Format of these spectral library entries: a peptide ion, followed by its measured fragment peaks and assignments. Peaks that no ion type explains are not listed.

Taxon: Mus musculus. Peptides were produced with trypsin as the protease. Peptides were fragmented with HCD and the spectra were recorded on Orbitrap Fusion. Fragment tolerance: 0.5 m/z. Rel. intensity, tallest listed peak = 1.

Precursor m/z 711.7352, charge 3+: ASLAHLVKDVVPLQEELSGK
129.07 [0.152] y1-H2O
187.09 [0.225] y2-NH3
244.15 [0.184] a3
254.16 [0.081] b3-H2O
343.24 [0.123] b4
468.33 [0.256] b9++
480.23 [0.091] b5
500.96 [0.768] y9++
517.90 [0.442] b10++
567.45 [0.174] b11++
593.37 [0.213] b6
662.30 [0.127] y6
674.37 [0.080] b7-H2O
692.40 [0.263] b7
693.41 [0.128] b7 iso1
790.48 [0.341] y7
791.39 [0.141] y7 iso1
820.57 [0.062] b8
903.50 [0.180] y8
917.63 [0.106] b9-H2O
935.49 [0.138] b9
1000.54 [1.000] y9
1001.49 [0.397] y9 iso1
1034.66 [0.204] b10
1035.55 [0.078] b10 iso1
1133.66 [0.229] b11
1134.69 [0.157] b11 iso1
Est. probability: 99%

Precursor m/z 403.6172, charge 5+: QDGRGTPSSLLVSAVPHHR
175.14 [0.308] y1
225.11 [0.184] y3++
273.52 [0.422] y4++
312.21 [0.221] y2
323.23 [0.089] y5++
449.24 [0.172] y3
529.22 [0.112] y4-NH3
546.27 [1.000] y4
547.32 [0.365] y4 iso1
615.28 [0.086] b6
616.34 [0.045] b6 iso1
645.39 [0.062] y5
694.46 [0.073] b7-H2O
716.42 [0.124] y6
717.49 [0.046] y6 iso1
803.46 [0.141] y7
886.38 [0.141] b9
887.40 [0.094] b9 iso1
971.53 [0.078] a10
999.45 [0.052] b10
1000.56 [0.027] b10 iso1
Est. probability: 99%